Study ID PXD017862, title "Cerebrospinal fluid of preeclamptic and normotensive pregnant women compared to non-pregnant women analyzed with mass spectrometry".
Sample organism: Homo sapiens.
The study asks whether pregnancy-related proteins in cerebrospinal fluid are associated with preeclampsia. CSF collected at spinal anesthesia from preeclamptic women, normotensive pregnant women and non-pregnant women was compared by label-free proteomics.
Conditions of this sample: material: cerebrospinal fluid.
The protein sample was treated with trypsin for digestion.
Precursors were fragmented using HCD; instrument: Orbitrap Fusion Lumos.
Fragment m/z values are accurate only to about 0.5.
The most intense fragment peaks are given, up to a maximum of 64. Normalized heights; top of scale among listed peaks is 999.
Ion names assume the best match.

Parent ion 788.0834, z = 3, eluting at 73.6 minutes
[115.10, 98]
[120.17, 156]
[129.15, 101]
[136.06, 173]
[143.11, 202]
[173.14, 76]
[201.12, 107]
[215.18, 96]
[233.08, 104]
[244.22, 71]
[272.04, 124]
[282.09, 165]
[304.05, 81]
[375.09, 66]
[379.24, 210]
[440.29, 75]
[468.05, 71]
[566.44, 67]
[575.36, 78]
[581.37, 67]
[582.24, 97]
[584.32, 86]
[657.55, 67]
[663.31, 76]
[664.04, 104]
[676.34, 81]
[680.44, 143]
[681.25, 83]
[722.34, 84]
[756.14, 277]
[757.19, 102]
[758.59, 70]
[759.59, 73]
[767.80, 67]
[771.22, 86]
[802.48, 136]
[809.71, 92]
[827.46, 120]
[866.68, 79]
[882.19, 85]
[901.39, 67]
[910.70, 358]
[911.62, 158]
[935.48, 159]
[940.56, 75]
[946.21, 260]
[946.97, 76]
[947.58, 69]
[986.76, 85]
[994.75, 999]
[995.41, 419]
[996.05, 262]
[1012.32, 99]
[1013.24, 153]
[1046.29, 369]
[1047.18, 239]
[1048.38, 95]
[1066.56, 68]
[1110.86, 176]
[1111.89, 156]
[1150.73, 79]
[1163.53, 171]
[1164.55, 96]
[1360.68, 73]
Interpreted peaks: 379.24 is y3 +GFR, 680.44 is y6 +SVD, 827.46 is y7 +F, 940.56 is y8 +I, 1360.68 is y12, 882.19 is y15^2 +FVR, 910.70 is y16^2 +G, 946.21 is y17^2 +A, 994.75 is y18^2 +P, 1046.29 is y19^2 +C, 1110.86 is y20^2 +E, 143.11 is b2 +AA, 375.09 is b4 +EC, 935.48 is b18^2, 575.36 is y5-H2O, 663.31 is y6-NH3, 582.24 is b7-H2O, 115.10 is a2, 244.22 is a3, 120.17 is imm F, 681.25 is y6 iso1
Match: AAECPAGFVRPPLIIFSVDGFR
Probability: 99%
Species: Homo sapiens
Order taken from the database: F8-R10, P11-I14, S17-V18, G20-R22